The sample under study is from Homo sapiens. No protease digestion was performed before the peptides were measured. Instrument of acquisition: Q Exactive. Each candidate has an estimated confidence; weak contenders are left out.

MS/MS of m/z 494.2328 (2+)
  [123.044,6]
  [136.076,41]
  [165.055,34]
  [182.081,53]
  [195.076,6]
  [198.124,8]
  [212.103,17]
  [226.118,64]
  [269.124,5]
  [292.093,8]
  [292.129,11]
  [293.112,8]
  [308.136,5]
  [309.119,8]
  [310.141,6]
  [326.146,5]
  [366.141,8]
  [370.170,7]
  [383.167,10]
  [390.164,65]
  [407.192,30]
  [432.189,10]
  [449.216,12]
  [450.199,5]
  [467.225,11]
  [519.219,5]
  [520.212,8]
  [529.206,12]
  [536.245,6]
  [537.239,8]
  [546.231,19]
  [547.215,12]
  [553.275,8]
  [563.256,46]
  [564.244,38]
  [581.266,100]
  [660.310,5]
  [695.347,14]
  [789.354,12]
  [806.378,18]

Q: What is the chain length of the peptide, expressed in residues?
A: 9 residues in total.

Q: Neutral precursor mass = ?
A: 986.451 Da, which is the difference m/z − 1.00728 multiplied by 2.

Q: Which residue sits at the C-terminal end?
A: Tyrosine, i.e. Y.

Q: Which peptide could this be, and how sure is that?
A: NPNGPTPQY (almost certain)

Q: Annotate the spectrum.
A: immonium Y at 136.076, y1 at 182.081, b2-NH3 at 195.076, internal-PQ-CO at 198.124, b2 at 212.103, internal-PQ at 226.118, internal-PNG at 269.124, y2-H2O at 292.129, y2-NH3 at 293.112, b3-H2O at 308.136, b3-NH3 at 309.119, y2 at 310.141, b3 at 326.146, b4-NH3 at 366.141, internal-NGPT at 370.170, b4 at 383.167, y3-NH3 at 390.164, y3 at 407.192, internal-PNGPT at 467.225, a6 at 553.275, b6-H2O at 563.256, b6-NH3 at 564.244, b6 at 581.266, b7-H2O at 660.310, b8-NH3 at 789.354, b8 at 806.378

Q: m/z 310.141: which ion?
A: The ion y2 gives the peak at m/z 310.141; it corresponds to the last 2 residues (QY), charge 1+.

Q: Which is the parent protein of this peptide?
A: Plakophilin-4 (PKP4, Q99569), residues 298 to 306.

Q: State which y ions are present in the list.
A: y1, y2 and y3.